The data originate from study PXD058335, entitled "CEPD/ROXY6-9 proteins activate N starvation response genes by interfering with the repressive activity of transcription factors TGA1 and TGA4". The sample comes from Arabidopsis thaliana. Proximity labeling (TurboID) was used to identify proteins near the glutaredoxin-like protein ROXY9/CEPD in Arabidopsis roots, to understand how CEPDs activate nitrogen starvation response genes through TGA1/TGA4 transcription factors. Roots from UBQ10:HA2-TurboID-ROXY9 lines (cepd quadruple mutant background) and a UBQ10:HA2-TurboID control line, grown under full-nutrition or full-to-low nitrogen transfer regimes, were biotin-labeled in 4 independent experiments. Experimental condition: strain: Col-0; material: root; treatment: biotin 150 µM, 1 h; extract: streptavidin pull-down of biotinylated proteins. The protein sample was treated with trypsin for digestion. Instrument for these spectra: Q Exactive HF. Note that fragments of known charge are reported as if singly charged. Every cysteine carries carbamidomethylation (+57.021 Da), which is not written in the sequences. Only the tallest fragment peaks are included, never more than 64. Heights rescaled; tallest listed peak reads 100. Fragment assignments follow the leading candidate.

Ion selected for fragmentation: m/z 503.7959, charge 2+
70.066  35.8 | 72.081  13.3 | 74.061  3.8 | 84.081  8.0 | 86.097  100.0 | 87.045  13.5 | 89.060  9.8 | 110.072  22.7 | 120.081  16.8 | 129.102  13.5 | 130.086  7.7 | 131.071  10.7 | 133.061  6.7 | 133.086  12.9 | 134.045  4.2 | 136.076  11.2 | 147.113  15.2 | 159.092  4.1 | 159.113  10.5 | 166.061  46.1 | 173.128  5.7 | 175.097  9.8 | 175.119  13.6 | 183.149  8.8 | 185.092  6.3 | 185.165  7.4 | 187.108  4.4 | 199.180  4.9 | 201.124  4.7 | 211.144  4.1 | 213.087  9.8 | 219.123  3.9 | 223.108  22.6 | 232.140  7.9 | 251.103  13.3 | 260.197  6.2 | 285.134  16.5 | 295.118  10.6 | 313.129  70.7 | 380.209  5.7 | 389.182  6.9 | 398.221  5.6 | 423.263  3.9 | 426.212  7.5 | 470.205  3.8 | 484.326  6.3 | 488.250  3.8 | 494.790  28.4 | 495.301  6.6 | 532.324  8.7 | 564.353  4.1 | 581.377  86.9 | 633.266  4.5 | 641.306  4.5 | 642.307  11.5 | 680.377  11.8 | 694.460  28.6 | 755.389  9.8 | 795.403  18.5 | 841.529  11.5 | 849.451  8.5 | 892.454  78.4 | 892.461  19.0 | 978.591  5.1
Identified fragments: 175.119 [y1], 484.326 [y4], 581.377 [y5], 694.460 [y6], 841.529 [y7], 166.061 [b1], 313.129 [b2], 426.212 [b3], 564.353 [y5-NH3], 295.118 [b2-H2O], 285.134 [a2], 398.221 [a3], 494.790 [prec-H2O²⁺], 183.149 [LP-CO internal], 211.144 [LP internal], 70.066 [immonium P], 72.081 [immonium V], 86.097 [immonium L/I], 110.072 [immonium H], 120.081 [immonium F]
Top hit: [Formyl]-HFLPPIVR
Confidence: fairly confident, 85%
Modifications: formylation on the N-terminus
Elemental formula: C49H75N13O10
Precursor mass error: +1.3 ppm
Cleavages seen: 5 of 7
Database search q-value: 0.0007